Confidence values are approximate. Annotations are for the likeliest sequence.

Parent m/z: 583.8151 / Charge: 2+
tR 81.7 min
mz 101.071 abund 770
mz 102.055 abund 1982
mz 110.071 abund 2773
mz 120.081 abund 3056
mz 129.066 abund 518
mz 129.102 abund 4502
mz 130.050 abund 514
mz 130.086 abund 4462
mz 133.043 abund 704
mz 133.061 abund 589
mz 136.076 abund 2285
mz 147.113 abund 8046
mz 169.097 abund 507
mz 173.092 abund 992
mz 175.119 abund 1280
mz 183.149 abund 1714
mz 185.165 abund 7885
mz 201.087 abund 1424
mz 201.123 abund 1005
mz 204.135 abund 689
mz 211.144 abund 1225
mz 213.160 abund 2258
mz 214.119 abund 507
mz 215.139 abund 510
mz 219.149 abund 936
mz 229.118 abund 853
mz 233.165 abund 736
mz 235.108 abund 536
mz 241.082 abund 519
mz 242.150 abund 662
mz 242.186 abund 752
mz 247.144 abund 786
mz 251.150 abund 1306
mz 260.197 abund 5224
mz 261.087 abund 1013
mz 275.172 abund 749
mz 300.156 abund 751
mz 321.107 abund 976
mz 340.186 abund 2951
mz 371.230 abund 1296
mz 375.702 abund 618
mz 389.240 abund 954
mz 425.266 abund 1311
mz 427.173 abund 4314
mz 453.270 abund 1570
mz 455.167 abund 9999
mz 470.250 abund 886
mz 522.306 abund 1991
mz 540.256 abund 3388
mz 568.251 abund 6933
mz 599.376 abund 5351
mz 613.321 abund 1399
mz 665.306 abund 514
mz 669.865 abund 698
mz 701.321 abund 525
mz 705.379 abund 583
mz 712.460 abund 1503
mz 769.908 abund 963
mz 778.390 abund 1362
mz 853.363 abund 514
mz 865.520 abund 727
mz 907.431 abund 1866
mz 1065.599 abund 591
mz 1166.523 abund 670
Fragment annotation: 147.11 [y1], 260.20 [y2], 389.24 [y3], 599.38 [y5], 712.46 [y6], 425.27 [y7++], 261.09 [b2], 455.17 [b4], 568.25 [b5], 665.31 [b6], 778.39 [b7], 907.43 [b8], 129.10 [y1-H2O], 130.09 [y1-NH3], 242.19 [y2-H2O], 371.23 [y3-H2O], 427.17 [a4], 540.26 [a5], 183.15 [int(LP-CO)], 211.14 [int(LP)], 251.15 [int(HL)], 340.19 [int(PIE)], 453.27 [int(LPIE)], 102.06 [immonium E], 110.07 [immonium H], 136.08 [immonium Y]
Best candidate: YD(-18.01)GHLPIEIK
Estimated probability: 85%
Modifications: dehydration on D2 | Elemental formula: C55H83N13O15 | Monoisotopic mass: 1165.6132 Da | Precursor error: +2.1 ppm | Matched intensity: 66% | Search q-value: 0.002 | Protein match: Nicotinamide phosphoribosyltransferase (NAMPT, P43490) | Precursor neutral mass: 1165.616 Da

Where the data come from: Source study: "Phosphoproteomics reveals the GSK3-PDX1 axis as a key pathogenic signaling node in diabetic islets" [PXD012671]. The study's record names Homo sapiens and Mus musculus. The sample: material: pancreatic islets. The digestion used trypsin. The instrument was Q Exactive, and the fragmentation method was HCD.